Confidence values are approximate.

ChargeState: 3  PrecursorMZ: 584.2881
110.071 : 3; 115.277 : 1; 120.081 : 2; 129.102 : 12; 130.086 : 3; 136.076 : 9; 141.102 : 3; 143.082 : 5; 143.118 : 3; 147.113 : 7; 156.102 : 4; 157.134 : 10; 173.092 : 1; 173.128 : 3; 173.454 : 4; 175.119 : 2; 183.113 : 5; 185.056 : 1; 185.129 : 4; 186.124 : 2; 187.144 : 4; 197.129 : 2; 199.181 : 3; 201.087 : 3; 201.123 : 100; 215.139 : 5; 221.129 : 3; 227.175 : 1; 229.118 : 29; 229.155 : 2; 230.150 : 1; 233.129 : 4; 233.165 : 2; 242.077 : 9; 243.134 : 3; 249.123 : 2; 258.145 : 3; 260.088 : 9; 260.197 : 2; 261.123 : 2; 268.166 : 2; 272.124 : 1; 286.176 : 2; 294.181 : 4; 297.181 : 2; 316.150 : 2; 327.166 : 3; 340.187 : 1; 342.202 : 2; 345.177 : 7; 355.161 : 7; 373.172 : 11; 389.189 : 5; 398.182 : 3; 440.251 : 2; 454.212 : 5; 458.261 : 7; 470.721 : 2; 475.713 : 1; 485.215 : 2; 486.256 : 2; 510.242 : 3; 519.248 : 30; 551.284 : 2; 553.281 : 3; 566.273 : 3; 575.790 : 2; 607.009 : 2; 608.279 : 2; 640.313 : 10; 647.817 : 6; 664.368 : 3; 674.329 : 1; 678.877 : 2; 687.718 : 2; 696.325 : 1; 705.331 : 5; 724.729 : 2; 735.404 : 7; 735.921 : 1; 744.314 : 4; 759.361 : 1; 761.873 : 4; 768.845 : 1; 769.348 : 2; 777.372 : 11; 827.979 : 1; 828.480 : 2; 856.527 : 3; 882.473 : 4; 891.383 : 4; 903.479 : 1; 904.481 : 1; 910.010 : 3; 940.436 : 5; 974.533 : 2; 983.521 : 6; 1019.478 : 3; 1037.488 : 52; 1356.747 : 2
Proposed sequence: DILDSGIPYHSVC[Carbamidomethyl]FK
Chance of being right: 99%
Could also be: n/a
Molecular formula: C79H119N19O24S
Calculated mass: 1749.8396 Da
Error: +1.6 ppm
Bond coverage: 12 of 14
Protein: Oxaloacetate decarboxylase alpha chain (SMUL_0789, A0AA86E1R8)
Taxon: Sulfurospirillum multivorans
Residues the ladder does not order: D1-I2, S5-G6
Fragment annotation: 110.071 imm. H, 120.081 imm. F, 129.102 y1-H2O, 130.086 y1-NH3, 136.076 imm. Y, 147.113 y1, 199.181 int. IL-CO, 201.123 a2, 227.175 int. IL, 229.118 b2, 233.129 int. PY-CO, 242.077 int. DSG-H2O, 258.145 int. SGI, 260.088 int. DSG, 261.123 int. PY, 268.166 int. GIP, 294.181 y2, 316.150 int. LDS, 342.202 b3, 373.172 int. LDSG, 389.189 y6(2+), 398.182 int. PYH, 454.212 y3, 470.721 y7(2+), 485.215 int. PYHS, 510.242 y8-H2O(2+), 519.248 y8(2+), 553.281 y4, 575.790 y9(2+), 640.313 y5, 647.817 y11(2+), 696.325 y12-H2O(2+), 705.331 y12(2+), 744.314 int. PYHSVC[Carbamidomethyl], 759.361 y6-H2O, 761.873 y13(2+), 777.372 y6, 940.436 y7, 1019.478 y8-H2O, 1037.488 y8

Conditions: Organisms in this study: Sulfurospirillum multivorans and Sulfurospirillum cavolei NBRC 109482. The sample: material: cells; extract: crude extract, short SDS gel cleanup. Protease used: trypsin. Instrument used: Orbitrap Fusion. Fragmentation used: HCD.